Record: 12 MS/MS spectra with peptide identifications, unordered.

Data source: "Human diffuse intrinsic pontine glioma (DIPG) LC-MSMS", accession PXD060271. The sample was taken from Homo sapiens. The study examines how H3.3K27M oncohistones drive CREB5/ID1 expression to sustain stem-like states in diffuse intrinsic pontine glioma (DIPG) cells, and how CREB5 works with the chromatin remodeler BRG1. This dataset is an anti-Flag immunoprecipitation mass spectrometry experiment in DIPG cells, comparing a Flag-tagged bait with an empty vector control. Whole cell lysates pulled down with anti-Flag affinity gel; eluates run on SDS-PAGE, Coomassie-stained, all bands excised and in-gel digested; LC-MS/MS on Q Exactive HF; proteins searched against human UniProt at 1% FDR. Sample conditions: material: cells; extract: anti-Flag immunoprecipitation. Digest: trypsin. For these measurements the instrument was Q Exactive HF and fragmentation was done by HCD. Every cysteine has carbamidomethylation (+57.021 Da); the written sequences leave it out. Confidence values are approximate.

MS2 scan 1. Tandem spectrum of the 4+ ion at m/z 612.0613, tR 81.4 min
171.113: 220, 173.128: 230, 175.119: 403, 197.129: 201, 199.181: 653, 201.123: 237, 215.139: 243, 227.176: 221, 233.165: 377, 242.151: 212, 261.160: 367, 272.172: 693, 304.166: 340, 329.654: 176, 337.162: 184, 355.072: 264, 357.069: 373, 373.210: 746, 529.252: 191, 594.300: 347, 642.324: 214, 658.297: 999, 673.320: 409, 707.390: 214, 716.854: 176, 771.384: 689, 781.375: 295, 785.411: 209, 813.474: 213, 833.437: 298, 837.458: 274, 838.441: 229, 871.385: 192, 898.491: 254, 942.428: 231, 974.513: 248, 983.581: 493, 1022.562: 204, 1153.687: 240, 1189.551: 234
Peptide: RM[+15.9949]PQELIEASNWHGFFLPEK (highly likely, 90%)
Molecular formula: C112H165N29O31S | Mass error: +8.7 ppm | Cleavages seen: 8 of 19
Peaks accounted for: 658.297 = b5, 373.210 = y3, 771.384 = b6, 594.300 = b5-64, 781.375 = y13^2+, 837.458 = y7, 974.513 = y8, 707.390 = b6-64, 529.252 = b4, 329.654 = b5^2+, 716.854 = y12^2+

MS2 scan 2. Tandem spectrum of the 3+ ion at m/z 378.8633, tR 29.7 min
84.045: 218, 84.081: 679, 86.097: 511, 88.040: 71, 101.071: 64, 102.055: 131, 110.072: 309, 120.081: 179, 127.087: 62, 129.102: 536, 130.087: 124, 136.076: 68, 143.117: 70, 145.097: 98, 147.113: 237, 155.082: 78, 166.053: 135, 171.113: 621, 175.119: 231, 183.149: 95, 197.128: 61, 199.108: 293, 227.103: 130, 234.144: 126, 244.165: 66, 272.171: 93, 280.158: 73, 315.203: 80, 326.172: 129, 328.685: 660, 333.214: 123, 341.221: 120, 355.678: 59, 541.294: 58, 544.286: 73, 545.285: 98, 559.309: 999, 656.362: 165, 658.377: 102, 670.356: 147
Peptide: TAAHFHEPPK (highly likely, 90%)
Molecular formula: C52H75N15O14 | Mass error: +5.5 ppm | Cleavages seen: 3 of 9
Peaks accounted for: 84.081 = Imm-K-17, 171.113 = y3^2+, 129.102 = y1-18, 110.072 = Imm-H, 147.113 = y1, 84.045 = Imm-E-18, 120.081 = Imm-F, 102.055 = Imm-E, 130.087 = y1-17, 341.221 = y3, 145.097 = a2, 155.082 = b2-18, 244.165 = y2

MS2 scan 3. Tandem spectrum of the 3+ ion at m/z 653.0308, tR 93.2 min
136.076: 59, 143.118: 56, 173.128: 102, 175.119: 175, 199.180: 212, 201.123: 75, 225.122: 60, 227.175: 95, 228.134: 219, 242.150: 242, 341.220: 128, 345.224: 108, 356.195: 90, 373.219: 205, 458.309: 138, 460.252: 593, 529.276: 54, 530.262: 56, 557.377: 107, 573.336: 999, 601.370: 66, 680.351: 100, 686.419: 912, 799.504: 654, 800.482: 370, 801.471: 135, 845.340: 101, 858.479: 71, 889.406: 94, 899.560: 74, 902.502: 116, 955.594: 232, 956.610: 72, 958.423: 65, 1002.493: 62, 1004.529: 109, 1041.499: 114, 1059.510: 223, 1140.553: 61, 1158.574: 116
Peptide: LQWTSTDGLGVLIISPTR (almost certain, 99%)
Molecular formula: C88H145N23O27 | Mass error: +1.3 ppm | Cleavages seen: 11 of 17
Peaks accounted for: 573.336 = y5, 686.419 = y6, 799.504 = y7, 460.252 = y4, 242.150 = b2, 955.594 = y9, 1059.510 = b10, 228.134 = internal-GLG, 199.180 = internal-LI-28, 373.219 = y3, 175.119 = y1, 1158.574 = b11, 1041.499 = b10-18, 173.128 = internal-IS-28, 227.175 = internal-LI, 889.406 = b8, 356.195 = y3-17, 201.123 = internal-IS, 1002.493 = b9, 225.122 = b2-17, 529.276 = b4

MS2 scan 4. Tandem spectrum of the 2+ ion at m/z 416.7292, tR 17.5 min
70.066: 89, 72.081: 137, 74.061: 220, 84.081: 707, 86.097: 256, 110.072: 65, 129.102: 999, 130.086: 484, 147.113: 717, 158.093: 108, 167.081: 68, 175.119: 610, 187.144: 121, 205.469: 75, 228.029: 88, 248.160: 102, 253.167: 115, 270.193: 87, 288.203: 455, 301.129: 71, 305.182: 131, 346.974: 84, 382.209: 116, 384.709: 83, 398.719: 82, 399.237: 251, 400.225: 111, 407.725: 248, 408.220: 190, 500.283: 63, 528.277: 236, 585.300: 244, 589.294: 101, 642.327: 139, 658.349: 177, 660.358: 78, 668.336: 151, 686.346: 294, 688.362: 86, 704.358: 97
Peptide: LREEGTK (almost certain, 99%)
Molecular formula: C34H61N11O13 | Mass error: -1.4 ppm | Cleavages seen: 5 of 6
Peaks accounted for: 129.102 = y1-18, 147.113 = y1, 84.081 = Imm-K-17, 130.086 = y1-17, 686.346 = b6, 86.097 = Imm-L/I, 399.237 = b3, 407.725 = parent-18^2+, 585.300 = b5, 528.277 = b4, 74.061 = Imm-T, 408.220 = parent-17^2+, 658.349 = a6, 668.336 = b6-18, 305.182 = y3, 382.209 = b3-17, 253.167 = b2-17, 248.160 = y2, 270.193 = b2, 500.283 = a4

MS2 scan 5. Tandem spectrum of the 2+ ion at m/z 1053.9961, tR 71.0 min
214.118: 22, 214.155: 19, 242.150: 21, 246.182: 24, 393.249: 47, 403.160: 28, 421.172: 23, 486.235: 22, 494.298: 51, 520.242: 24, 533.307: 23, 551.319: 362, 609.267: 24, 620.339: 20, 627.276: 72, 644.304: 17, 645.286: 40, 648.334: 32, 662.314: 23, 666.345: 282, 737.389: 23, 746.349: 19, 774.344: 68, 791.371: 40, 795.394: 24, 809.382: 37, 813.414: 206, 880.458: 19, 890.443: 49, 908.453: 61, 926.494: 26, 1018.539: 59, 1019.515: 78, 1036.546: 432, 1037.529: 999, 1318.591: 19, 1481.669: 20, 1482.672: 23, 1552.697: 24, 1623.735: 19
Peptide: VNAQAAAYEYM[+15.9949]AAYIENAK (highly likely, 90%)
Molecular formula: C93H139N23O31S | Mass error: +2.3 ppm | Cleavages seen: 6 of 18
Peaks accounted for: 1552.697 = y13, 1482.672 = y12 isotope, 737.389 = y6, 214.118 = b2, 1481.669 = y12, 1318.591 = y11, 1623.735 = y14

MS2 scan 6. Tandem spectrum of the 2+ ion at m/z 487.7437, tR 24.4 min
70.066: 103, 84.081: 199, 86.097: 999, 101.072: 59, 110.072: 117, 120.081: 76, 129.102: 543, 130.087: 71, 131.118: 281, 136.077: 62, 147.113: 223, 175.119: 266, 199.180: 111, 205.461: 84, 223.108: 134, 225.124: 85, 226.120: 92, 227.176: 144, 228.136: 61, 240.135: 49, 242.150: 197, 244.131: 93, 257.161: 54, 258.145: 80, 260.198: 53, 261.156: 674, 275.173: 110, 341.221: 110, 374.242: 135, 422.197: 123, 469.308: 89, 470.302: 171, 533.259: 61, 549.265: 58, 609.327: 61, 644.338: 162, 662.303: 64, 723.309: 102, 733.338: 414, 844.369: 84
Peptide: LQAEEEQK (almost certain, 99%)
Molecular formula: C40H67N11O17 | Mass error: +1.2 ppm | Cleavages seen: 5 of 7
Peaks accounted for: 86.097 = Imm-L/I, 129.102 = y1-18, 733.338 = y6, 147.113 = y1, 84.081 = Imm-K-17, 242.150 = b2, 422.197 = y7-18^2+, 275.173 = y2, 225.124 = b2-17, 844.369 = y7-17, 258.145 = y2-17, 130.087 = y1-17, 662.303 = y5, 533.259 = y4, 101.072 = Imm-Q, 257.161 = y2-18

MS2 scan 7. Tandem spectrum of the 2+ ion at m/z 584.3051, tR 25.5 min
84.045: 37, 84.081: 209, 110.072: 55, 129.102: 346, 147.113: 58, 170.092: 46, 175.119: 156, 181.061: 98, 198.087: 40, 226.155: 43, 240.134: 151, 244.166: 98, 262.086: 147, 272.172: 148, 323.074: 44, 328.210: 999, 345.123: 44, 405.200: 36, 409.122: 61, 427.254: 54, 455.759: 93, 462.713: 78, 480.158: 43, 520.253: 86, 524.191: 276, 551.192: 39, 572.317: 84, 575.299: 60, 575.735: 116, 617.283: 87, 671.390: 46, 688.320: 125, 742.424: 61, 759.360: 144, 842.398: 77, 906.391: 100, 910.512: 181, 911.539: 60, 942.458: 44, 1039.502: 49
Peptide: KPGPSGPSESPK (highly likely, 90%)
Molecular formula: C50H82N14O18 | Mass error: +2.1 ppm | Cleavages seen: 4 of 11
Peaks accounted for: 129.102 = y1-18, 84.081 = Imm-K-17, 244.166 = y2, 520.253 = y11^2+, 575.299 = parent-18^2+, 147.113 = y1, 1039.502 = y11, 942.458 = y10, 226.155 = b2, 84.045 = Imm-E-18

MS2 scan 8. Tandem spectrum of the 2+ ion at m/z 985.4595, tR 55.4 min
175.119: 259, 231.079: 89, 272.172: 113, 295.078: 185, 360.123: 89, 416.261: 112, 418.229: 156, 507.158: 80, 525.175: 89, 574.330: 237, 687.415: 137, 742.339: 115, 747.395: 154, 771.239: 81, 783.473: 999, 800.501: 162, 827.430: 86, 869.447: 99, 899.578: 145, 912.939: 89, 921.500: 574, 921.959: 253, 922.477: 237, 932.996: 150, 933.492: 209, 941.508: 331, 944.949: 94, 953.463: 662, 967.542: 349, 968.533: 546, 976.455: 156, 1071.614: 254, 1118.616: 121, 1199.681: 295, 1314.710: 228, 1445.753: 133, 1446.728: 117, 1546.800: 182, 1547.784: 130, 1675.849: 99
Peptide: M[+15.9949]M[+15.9949]ETMDQGDVIIRPSSK (almost certain, 99%)
Molecular formula: C79H136N22O30S3 | Mass error: +4.5 ppm | Cleavages seen: 11 of 16
Peaks accounted for: 783.473 = y7-17, 953.463 = parent-64^2+, 1199.681 = y11, 1071.614 = y10, 574.330 = y5, 1314.710 = y12, 295.078 = b2, 1546.800 = y14, 800.501 = y7, 976.455 = parent-18^2+, 418.229 = y4, 899.578 = y8, 687.415 = y6, 1445.753 = y13, 1675.849 = y15, 525.175 = b4, 360.123 = b3-64, 771.239 = b6, 507.158 = b4-18

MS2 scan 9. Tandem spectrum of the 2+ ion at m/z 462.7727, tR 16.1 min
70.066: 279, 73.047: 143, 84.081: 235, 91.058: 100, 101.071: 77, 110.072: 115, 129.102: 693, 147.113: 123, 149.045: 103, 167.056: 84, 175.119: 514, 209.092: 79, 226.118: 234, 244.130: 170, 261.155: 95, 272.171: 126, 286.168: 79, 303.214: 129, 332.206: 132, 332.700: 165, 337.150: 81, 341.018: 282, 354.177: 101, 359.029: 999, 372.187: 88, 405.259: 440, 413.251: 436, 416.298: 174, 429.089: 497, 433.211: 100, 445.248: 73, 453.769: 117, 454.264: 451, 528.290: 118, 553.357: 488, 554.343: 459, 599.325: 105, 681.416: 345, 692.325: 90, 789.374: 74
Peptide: DKQHLKR (almost certain, 99%)
Molecular formula: C39H69N15O11 | Mass error: +0.8 ppm | Cleavages seen: 6 of 6
Peaks accounted for: 175.119 = y1, 553.357 = y4, 454.264 = parent-17^2+, 405.259 = y6^2+, 681.416 = y5, 84.081 = Imm-K-17, 226.118 = b2-18, 416.298 = y3, 244.130 = b2, 332.700 = y5-17^2+, 303.214 = y2, 453.769 = parent-18^2+, 110.072 = Imm-H, 354.177 = b3-18, 372.187 = b3, 101.071 = Imm-Q

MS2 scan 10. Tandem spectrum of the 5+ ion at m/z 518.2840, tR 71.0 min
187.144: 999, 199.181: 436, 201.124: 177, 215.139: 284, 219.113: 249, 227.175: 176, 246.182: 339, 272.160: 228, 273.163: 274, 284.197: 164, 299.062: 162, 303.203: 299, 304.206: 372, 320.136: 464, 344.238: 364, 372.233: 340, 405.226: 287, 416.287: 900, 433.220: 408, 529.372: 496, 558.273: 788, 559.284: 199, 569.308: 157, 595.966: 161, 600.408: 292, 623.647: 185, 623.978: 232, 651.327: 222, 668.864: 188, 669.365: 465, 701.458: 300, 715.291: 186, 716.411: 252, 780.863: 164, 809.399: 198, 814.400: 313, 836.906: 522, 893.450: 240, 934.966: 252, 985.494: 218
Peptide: ILQHSHGIEEERQDLTTALGLVK (highly likely, 90%)
Molecular formula: C112H187N33O37 | Mass error: +2.7 ppm | Cleavages seen: 8 of 22
Peaks accounted for: 416.287 = y4, 558.273 = b14^3+, 836.906 = b14^2+, 529.372 = y5, 199.181 = a2, 246.182 = y2, 701.458 = y7, 600.408 = y6, 934.966 = b16-18^2+, 893.450 = b15^2+, 985.494 = b17-18^2+, 227.175 = b2, 284.197 = internal-LGL, 595.966 = b15^3+

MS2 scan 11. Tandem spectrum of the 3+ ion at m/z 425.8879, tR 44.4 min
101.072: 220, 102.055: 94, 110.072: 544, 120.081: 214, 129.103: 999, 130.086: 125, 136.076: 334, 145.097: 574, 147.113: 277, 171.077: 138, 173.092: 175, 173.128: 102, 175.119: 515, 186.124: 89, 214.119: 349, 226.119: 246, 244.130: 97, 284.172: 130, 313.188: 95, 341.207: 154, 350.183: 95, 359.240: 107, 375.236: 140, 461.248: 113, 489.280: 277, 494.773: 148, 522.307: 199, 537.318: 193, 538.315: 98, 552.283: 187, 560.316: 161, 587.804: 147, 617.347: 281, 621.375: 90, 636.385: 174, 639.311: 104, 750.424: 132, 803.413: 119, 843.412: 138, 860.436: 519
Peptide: TADKGWQNSIR (almost certain, 99%)
Molecular formula: C54H86N18O18 | Mass error: +4.0 ppm | Cleavages seen: 9 of 10
Peaks accounted for: 145.097 = a2, 860.436 = y7, 175.119 = y1, 617.347 = y5, 489.280 = y4, 101.072 = Imm-Q, 552.283 = y9^2+, 173.092 = b2, 494.773 = y8^2+, 587.804 = y10^2+, 375.236 = y3, 843.412 = y7-17, 803.413 = y6

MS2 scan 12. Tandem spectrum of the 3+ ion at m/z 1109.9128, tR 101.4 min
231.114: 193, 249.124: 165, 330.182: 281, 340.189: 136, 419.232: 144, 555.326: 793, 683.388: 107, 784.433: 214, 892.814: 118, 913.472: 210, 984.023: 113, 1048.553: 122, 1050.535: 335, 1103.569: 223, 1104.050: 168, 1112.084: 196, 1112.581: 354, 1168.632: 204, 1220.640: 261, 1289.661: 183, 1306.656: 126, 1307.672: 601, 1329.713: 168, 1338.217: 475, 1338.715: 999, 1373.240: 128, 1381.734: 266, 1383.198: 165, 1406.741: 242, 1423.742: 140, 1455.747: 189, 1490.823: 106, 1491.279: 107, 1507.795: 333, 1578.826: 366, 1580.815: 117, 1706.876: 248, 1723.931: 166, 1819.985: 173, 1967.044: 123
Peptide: FTVAM[+15.9949]SPELIQQFLQATVSGLHETQPPSVR (almost certain, 99%)
Molecular formula: C148H235N39O46S | Mass error: +5.9 ppm | Cleavages seen: 19 of 29
Peaks accounted for: 1338.715 = y24^2+ isotope, 555.326 = y5, 1307.672 = y12, 1338.217 = y24^2+, 1578.826 = y15, 1112.581 = y20^2+ isotope, 1050.535 = y9, 1507.795 = y14, 330.182 = b3-18, 1381.734 = y25^2+, 1220.640 = y11, 1706.876 = y16, 1406.741 = y13, 1103.569 = y20-17^2+, 784.433 = y7, 913.472 = y8, 1168.632 = y21^2+, 1112.084 = y20^2+, 231.114 = b2-18, 1819.985 = y17, 1329.713 = y24-17^2+, 249.124 = b2, 419.232 = b4, 340.189 = internal-PEL, 1967.044 = y18, 984.023 = y18^2+, 683.388 = y6